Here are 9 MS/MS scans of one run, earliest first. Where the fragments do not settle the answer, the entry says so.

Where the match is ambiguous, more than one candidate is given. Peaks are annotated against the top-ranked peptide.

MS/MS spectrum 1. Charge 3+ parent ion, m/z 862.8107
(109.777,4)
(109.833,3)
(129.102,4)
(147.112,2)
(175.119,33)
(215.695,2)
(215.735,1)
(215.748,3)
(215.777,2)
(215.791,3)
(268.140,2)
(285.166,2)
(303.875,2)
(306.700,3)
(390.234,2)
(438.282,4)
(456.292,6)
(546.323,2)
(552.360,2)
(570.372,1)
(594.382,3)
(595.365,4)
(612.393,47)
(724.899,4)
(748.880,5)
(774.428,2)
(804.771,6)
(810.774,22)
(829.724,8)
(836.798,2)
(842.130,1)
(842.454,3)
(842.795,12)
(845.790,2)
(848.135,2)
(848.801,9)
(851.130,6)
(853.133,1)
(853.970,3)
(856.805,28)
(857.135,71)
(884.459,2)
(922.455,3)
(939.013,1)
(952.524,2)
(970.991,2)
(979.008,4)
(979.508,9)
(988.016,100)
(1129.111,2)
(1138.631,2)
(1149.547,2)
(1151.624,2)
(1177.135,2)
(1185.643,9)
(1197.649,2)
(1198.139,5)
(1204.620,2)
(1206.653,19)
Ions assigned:
175.119  y(1)
612.393  y(5)
306.700  y(5) 2+
1138.631  y(10)
1151.624  y(21) 2+
285.166  b(2)
724.899  b(13) 2+
988.016  b(18) 2+
1206.653  b(22) 2+
595.365  y(5)-NH3
268.140  b(2)-NH3
979.008  b(18)-H2O 2+
979.508  b(18)-NH3 2+
1197.649  b(22)-H2O 2+
1198.139  b(22)-NH3 2+
856.805  parent-H2O 3+
857.135  parent-NH3 3+
438.282  int PALR
Best candidate: QRAHVIVMAATNRPNSIDPALRR (possible, 60%)
Measured neutral mass: 2585.410 Da

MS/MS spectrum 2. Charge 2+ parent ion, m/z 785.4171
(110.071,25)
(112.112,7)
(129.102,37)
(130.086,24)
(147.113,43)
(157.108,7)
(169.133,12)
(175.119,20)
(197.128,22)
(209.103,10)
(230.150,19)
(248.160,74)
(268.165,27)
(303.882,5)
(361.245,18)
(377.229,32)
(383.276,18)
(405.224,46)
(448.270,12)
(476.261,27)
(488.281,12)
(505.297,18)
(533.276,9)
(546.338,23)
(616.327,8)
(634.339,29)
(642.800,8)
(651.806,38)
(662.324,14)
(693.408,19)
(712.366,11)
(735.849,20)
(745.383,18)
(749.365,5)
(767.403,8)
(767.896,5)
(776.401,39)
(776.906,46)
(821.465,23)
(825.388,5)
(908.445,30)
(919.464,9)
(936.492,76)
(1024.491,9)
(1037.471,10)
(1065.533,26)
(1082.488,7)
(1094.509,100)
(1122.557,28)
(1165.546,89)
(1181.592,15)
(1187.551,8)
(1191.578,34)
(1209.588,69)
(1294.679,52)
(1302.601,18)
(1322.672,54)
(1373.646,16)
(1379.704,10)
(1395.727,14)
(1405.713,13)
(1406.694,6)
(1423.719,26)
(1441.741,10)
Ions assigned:
147.113  y(1)
248.160  y(2)
361.245  y(3)
505.297  y(5)
634.339  y(6)
749.365  y(7)
1024.491  y(9)
1187.551  y(10)
383.276  b(3)
546.338  b(4)
693.408  b(5)
821.465  b(6)
936.492  b(7)
1065.533  b(8)
533.276  b(8) 2+
1122.557  b(9)
1209.588  b(10)
1322.672  b(11)
1423.719  b(12)
712.366  b(12) 2+
129.102  y(1)-H2O
130.086  y(1)-NH3
230.150  y(2)-H2O
616.327  y(6)-H2O
919.464  b(7)-NH3
1191.578  b(10)-H2O
1405.713  b(12)-H2O
1406.694  b(12)-NH3
1181.592  a(10)
1294.679  a(11)
1395.727  a(12)
776.906  parent-NH3 2+
Best candidate: RIIYFQDEGSLTK (confident, 99%)
Mods: none | Monoisotopic mass: 1568.8199 Da | Intensity explained: 55% | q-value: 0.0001 | Protein match: Spondin-1 (SPON1, Q9HCB6) | Position in protein: 167-179 | Measured neutral mass: 1568.820 Da

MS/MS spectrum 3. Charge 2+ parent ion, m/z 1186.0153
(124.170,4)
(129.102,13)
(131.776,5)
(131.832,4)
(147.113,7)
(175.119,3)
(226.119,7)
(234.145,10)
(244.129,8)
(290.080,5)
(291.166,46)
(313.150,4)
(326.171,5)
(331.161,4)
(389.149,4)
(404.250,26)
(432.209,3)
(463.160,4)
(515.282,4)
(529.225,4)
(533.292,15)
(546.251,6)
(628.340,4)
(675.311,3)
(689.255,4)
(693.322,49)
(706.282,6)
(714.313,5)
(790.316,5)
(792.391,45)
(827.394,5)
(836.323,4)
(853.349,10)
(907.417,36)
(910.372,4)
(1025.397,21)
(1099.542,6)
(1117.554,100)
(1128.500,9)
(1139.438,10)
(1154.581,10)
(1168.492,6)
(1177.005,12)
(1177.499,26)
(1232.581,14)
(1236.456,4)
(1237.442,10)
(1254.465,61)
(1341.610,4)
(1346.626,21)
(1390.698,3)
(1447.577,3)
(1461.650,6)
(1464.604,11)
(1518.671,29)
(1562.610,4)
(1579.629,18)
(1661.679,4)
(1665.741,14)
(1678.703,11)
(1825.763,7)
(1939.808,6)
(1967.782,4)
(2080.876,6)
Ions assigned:
147.113  y(1)
234.145  y(2)
291.166  y(3)
404.250  y(4)
533.292  y(5)
693.322  y(6)
792.391  y(7)
907.417  y(8)
1117.554  y(10)
1232.581  y(11)
1346.626  y(12)
1461.650  y(13)
1518.671  y(14)
1665.741  y(15)
1825.763  y(16)
1939.808  y(17)
1128.500  y(20) 2+
244.129  b(2)
331.161  b(3)
432.209  b(4)
546.251  b(5)
706.282  b(6)
853.349  b(7)
910.372  b(8)
1025.397  b(9)
1139.438  b(10)
1254.465  b(11)
1464.604  b(13)
1579.629  b(14)
790.316  b(14) 2+
1678.703  b(15)
1967.782  b(17)
129.102  y(1)-H2O
515.282  y(5)-H2O
675.311  y(6)-H2O
1099.542  y(10)-H2O
226.119  b(2)-H2O
313.150  b(3)-H2O
529.225  b(5)-NH3
689.255  b(6)-NH3
836.323  b(7)-NH3
1236.456  b(11)-H2O
1237.442  b(11)-NH3
1447.577  b(13)-NH3
1562.610  b(14)-NH3
1661.679  b(15)-NH3
1177.005  parent-H2O 2+
1177.499  parent-NH3 2+
290.080  int C[Carbamidomethyl]E
326.171  int DPI
389.149  int VC[Carbamidomethyl]E
463.160  int STNC[Carbamidomethyl]
714.313  int PIDVC[Carbamidomethyl]E
Best candidate: DKSTNC[Carbamidomethyl]FGDNDPIDVC[Carbamidomethyl]EIGSK (confident, 99%)
Mods: carbamidomethylation on C6 and carbamidomethylation on C16 | Monoisotopic mass: 2370.0104 Da | Intensity explained: 93% | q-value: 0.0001 | Protein match: Inorganic pyrophosphatase 2, mitochondrial (PPA2, Q9H2U2) | Position in protein: 156-176 | Measured neutral mass: 2370.016 Da

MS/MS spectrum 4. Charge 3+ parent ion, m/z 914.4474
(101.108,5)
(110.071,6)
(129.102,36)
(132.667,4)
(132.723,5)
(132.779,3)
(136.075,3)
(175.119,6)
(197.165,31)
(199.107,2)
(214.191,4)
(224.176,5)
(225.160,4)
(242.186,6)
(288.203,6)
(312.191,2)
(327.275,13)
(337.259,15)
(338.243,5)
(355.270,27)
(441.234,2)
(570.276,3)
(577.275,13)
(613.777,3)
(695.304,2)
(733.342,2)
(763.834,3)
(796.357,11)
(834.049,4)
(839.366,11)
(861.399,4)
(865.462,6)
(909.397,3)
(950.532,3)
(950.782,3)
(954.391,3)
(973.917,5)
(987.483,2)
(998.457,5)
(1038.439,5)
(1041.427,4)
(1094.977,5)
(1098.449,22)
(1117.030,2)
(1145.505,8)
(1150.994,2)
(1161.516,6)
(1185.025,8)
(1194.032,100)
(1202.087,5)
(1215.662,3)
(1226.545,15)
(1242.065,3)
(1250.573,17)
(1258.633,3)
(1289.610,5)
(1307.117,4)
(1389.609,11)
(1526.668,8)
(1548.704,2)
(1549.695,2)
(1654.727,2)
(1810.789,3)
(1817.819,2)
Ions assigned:
175.119  y(1)
288.203  y(2)
577.275  y(4)
839.366  y(6)
954.391  y(7)
1041.427  y(8)
1098.449  y(9)
1226.545  y(10)
613.777  y(10) 2+
1389.609  y(11)
695.304  y(11) 2+
1526.668  y(12)
763.834  y(12) 2+
1654.727  y(13)
909.397  y(14) 2+
973.917  y(15) 2+
1038.439  y(16) 2+
1094.977  y(17) 2+
1145.505  y(18) 2+
1194.032  y(19) 2+
796.357  y(19) 3+
1250.573  y(20) 2+
834.049  y(20) 3+
1307.117  y(21) 2+
242.186  b(2)
355.270  b(3)
1215.662  b(10)
1185.025  y(19)-H2O 2+
1242.065  y(20)-NH3 2+
224.176  b(2)-H2O
225.160  b(2)-NH3
337.259  b(3)-H2O
338.243  b(3)-NH3
101.108  a(1)
214.191  a(2)
327.275  a(3)
199.107  int PT
312.191  int IPT
441.234  int PTLE
570.276  int PTLEE
733.342  int PTLEEY
110.071  immonium H
136.075  immonium Y
Best candidate: KIIPTLEEYQHYKGSDFDC[Carbamidomethyl]ELR (confident, 99%)
Mods: carbamidomethylation on C19 | Monoisotopic mass: 2740.3167 Da | Intensity explained: 74% | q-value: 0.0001 | Protein match: Isoform 3 of Heterogeneous nuclear ribonucleoprotein K (HNRNPK, P61978-3) | Position in protein: 103-124 | Measured neutral mass: 2740.320 Da

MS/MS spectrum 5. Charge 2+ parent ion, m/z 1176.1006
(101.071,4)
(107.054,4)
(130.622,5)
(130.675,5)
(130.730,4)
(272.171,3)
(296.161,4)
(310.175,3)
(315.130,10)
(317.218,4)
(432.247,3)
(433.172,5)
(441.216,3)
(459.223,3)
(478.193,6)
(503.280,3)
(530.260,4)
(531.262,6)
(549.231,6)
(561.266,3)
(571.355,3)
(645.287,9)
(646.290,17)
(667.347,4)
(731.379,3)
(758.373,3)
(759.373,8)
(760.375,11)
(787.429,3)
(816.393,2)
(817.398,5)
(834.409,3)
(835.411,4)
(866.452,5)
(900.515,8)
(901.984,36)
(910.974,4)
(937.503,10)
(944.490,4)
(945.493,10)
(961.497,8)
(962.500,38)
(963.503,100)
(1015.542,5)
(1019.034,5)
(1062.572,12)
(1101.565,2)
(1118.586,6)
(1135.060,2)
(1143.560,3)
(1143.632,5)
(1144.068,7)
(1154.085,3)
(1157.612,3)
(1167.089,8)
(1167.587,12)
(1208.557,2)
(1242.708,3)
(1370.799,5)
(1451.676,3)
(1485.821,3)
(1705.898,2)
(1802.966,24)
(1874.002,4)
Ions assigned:
272.171  y(2)
571.355  y(5)
787.429  y(7)
900.515  y(8)
1015.542  y(9)
1143.632  y(10)
1242.708  y(11)
1370.799  y(12)
1485.821  y(13)
1705.898  y(15)
1802.966  y(16)
901.984  y(16) 2+
1874.002  y(17)
937.503  y(17) 2+
1019.034  y(18) 2+
1118.586  y(20) 2+
315.130  b(3)
478.193  b(4)
549.231  b(5)
1208.557  b(11)
1451.676  b(13)
817.398  b(15)-H2O 2+
1167.089  parent-H2O 2+
1167.587  parent-NH3 2+
433.172  int PGYD
561.266  int PGYDK
101.071  immonium Q
Best candidate: DAQYAPGYDKVKDISEVVTPR (confident, 99%)
Mods: none | Monoisotopic mass: 2350.1805 Da | Intensity explained: 38% | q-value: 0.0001 | Protein match: Complement factor B (CFB, P00751) | Position in protein: 659-679 | Measured neutral mass: 2350.187 Da

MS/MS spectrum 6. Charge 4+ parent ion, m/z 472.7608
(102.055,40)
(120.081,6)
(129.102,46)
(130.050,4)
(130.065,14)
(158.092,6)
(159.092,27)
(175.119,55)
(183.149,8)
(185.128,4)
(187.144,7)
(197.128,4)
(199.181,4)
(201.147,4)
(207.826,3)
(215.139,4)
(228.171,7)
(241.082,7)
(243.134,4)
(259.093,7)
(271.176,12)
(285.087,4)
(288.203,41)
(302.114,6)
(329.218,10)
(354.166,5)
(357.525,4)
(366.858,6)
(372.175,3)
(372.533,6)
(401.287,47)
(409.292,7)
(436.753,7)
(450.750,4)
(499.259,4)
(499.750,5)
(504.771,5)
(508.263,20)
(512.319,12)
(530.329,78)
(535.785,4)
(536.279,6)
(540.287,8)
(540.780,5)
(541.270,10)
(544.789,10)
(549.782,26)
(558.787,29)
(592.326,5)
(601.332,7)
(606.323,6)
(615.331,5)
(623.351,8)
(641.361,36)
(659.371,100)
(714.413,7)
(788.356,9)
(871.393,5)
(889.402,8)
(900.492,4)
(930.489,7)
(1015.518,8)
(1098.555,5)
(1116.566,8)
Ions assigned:
175.119  y(1)
288.203  y(2)
401.287  y(3)
201.147  y(3) 2+
530.329  y(4)
659.371  y(5)
228.171  b(2)
329.218  b(3)
714.413  b(6)
900.492  b(7)
450.750  b(7) 2+
1015.518  b(8)
508.263  b(8) 2+
1116.566  b(9)
558.787  b(9) 2+
615.331  b(10) 2+
158.092  y(1)-NH3
271.176  y(2)-NH3
512.319  y(4)-H2O
641.361  y(5)-H2O
499.259  b(8)-H2O 2+
499.750  b(8)-NH3 2+
1098.555  b(9)-H2O
549.782  b(9)-H2O 2+
606.323  b(10)-H2O 2+
187.144  int TI-CO
197.128  int TI-H2O
215.139  int TI
241.082  int EE-H2O
243.134  int IE
259.093  int EE
302.114  int WD
354.166  int IEE-H2O
372.175  int IEE
102.055  immonium E
159.092  immonium W
Best candidate: KVTKEQWDTIEELIR (confident, 99%)
Mods: none | Monoisotopic mass: 1887.0102 Da | Intensity explained: 75% | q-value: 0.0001 | Protein match: 2,4-dienoyl-CoA reductase [(3E)-enoyl-CoA-producing], mitochondrial (DECR1, Q16698) | Position in protein: 316-330 | Measured neutral mass: 1887.014 Da

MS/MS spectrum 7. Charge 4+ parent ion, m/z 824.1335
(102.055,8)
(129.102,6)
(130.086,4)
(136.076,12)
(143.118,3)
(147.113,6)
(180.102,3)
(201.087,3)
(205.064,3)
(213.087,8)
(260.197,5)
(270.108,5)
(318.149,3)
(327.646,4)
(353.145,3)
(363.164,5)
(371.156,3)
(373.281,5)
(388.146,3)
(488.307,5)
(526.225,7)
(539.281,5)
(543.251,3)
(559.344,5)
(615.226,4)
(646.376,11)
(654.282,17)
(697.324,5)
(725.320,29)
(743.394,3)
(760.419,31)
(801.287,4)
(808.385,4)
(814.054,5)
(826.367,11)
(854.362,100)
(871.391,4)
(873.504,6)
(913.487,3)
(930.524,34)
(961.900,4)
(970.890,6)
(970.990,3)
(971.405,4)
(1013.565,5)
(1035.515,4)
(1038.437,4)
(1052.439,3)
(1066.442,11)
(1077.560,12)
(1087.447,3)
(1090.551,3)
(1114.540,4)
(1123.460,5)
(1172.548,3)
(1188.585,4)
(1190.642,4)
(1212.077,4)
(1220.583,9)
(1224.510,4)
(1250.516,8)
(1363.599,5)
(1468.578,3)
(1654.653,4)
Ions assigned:
147.113  y(1)
260.197  y(2)
373.281  y(3)
488.307  y(4)
559.344  y(5)
646.376  y(6)
760.419  y(7)
873.504  y(8)
930.524  y(9)
1077.560  y(10)
539.281  y(10) 2+
1190.642  y(11)
970.990  y(18) 2+
1035.515  y(19) 2+
1114.540  y(21) 2+
1220.583  y(23) 2+
814.054  y(23) 3+
526.225  b(4)
654.282  b(5)
327.646  b(5) 2+
725.320  b(6)
363.164  b(6) 2+
854.362  b(7)
1066.442  b(9)
1123.460  b(10)
1224.510  b(11)
1468.578  b(13)
1654.653  b(15)
1052.439  b(19) 2+
129.102  y(1)-H2O
130.086  y(1)-NH3
743.394  y(7)-NH3
1013.565  y(10)-CH4SO
1188.585  y(23)-CH4SO 2+
1212.077  y(23)-NH3 2+
961.900  b(18)-H2O 2+
697.324  a(6)
826.367  a(7)
201.087  int AE
205.064  int M[Oxidation]G
213.087  int PD
270.108  int PDG
318.149  int LM[Oxidation]G
371.156  int PDGT
388.146  int NSAD
543.251  int REEQ
615.226  int PDGTED
102.055  immonium E
136.076  immonium Y
Best candidate: [Gln->pyro-Glu]-QREEQAEPDGTEDADKSAYLM[Oxidation]GLNSADLLK (confident, 99%)
Mods: cyclisation to pyroglutamate on the N-terminus and oxidation on M21 | Monoisotopic mass: 3292.5041 Da | Intensity explained: 88% | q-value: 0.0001 | Protein match: Myosin-6 (MYH6, P13533) | Position in protein: 369-398 | Measured neutral mass: 3292.505 Da

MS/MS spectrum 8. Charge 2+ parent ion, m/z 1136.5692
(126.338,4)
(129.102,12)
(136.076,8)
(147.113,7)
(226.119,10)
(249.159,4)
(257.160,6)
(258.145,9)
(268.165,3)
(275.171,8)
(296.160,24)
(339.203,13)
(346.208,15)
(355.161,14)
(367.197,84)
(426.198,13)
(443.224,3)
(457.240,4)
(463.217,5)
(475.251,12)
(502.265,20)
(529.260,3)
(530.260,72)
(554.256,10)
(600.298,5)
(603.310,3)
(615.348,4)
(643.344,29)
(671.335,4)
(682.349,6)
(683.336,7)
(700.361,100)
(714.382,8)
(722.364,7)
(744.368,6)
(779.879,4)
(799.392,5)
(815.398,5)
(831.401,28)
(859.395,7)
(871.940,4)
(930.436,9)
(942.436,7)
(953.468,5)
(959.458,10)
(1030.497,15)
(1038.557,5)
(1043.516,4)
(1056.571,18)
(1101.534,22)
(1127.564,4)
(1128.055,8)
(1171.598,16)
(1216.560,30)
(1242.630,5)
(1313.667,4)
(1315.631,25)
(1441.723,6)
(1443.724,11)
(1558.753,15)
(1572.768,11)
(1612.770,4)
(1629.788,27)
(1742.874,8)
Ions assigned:
147.113  y(1)
275.171  y(2)
346.208  y(3)
475.251  y(4)
603.310  y(5)
700.361  y(6)
831.401  y(7)
959.458  y(8)
1030.497  y(9)
1101.534  y(10)
1216.560  y(11)
1315.631  y(12)
1443.724  y(13)
722.364  y(13) 2+
1558.753  y(14)
779.879  y(14) 2+
1629.788  y(15)
815.398  y(15) 2+
1742.874  y(16)
871.940  y(16) 2+
953.468  y(17) 2+
296.160  b(3)
367.197  b(4)
530.260  b(5)
643.344  b(6)
714.382  b(7)
1056.571  b(10)
1171.598  b(11)
1242.630  b(12)
1313.667  b(13)
1441.723  b(14)
1572.768  b(15)
129.102  y(1)-H2O
257.160  y(2)-H2O
258.145  y(2)-NH3
457.240  y(4)-H2O
682.349  y(6)-H2O
683.336  y(6)-NH3
942.436  y(8)-NH3
1612.770  y(15)-NH3
1038.557  b(10)-H2O
268.165  a(3)
339.203  a(4)
502.265  a(5)
615.348  a(6)
1127.564  parent-H2O 2+
1128.055  parent-NH3 2+
226.119  int PQ
355.161  int PQE
426.198  int PQEA
463.217  int YIAD
554.256  int PQEAQ
136.076  immonium Y
Best candidate: [Gln->pyro-Glu]-QLAAYIADKVDAAQMPQEAQK (confident, 99%)
Mods: cyclisation to pyroglutamate on the N-terminus | Monoisotopic mass: 2271.1205 Da | Intensity explained: 94% | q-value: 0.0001 | Protein match: Dystrophin (DMD, P11532) | Position in protein: 1392-1412 | Measured neutral mass: 2271.124 Da

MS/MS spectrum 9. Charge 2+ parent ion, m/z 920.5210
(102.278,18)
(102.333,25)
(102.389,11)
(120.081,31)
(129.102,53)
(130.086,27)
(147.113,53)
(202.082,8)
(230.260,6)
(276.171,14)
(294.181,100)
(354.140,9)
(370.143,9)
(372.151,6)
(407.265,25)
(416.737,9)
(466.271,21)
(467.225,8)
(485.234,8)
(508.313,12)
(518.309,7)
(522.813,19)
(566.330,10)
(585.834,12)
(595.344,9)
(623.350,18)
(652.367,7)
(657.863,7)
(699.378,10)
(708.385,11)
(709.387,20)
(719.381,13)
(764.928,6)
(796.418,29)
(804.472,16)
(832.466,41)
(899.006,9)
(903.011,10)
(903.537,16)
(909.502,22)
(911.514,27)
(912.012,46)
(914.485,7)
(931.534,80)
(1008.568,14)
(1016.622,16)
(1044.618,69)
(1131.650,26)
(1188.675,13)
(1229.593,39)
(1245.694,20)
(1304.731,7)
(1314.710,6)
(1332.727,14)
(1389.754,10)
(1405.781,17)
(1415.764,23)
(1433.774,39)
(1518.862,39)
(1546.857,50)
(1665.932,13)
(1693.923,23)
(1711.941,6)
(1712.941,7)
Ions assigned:
147.113  y(1)
294.181  y(2)
407.265  y(3)
508.313  y(4)
595.344  y(5)
652.367  y(6)
709.387  y(7)
796.418  y(8)
909.502  y(9)
1008.568  y(10)
518.309  b(4)
719.381  b(6)
832.466  b(7)
931.534  b(8)
466.271  b(8) 2+
1044.618  b(9)
522.813  b(9) 2+
1131.650  b(10)
566.330  b(10) 2+
1188.675  b(11)
1245.694  b(12)
623.350  b(12) 2+
1332.727  b(13)
1433.774  b(14)
1546.857  b(15)
1693.923  b(16)
129.102  y(1)-H2O
130.086  y(1)-NH3
276.171  y(2)-H2O
1665.932  y(16)-H2O
585.834  b(11)-H2O 2+
1314.710  b(13)-H2O
657.863  b(13)-H2O 2+
1415.764  b(14)-H2O
708.385  b(14)-H2O 2+
764.928  b(15)-H2O 2+
804.472  a(7)
903.537  a(8)
1016.622  a(9)
1304.731  a(13)
1405.781  a(14)
1518.862  a(15)
911.514  parent-H2O 2+
912.012  parent-NH3 2+
202.082  int SN
120.081  immonium F
Best candidate: RTLFSNIVLSGGSTLFK (confident, 99%)
Mods: none | Monoisotopic mass: 1839.0254 Da | Intensity explained: 85% | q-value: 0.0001 | Protein match: Alpha-centractin (ACTR1A, P61163) | Position in protein: 292-308 | Measured neutral mass: 1839.027 Da

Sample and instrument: Organism(s): Homo sapiens. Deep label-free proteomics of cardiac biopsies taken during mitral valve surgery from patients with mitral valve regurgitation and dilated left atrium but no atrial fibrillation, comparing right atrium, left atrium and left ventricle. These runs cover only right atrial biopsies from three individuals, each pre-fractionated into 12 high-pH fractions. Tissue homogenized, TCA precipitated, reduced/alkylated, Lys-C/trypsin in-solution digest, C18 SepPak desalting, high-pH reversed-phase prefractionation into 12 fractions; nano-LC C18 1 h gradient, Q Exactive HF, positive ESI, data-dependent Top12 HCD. Sample details: material: right atrium biopsy; clinical group: mitral valve regurgitation; fraction: 7. Proteolysis was carried out with trypsin. Fragmentation = HCD.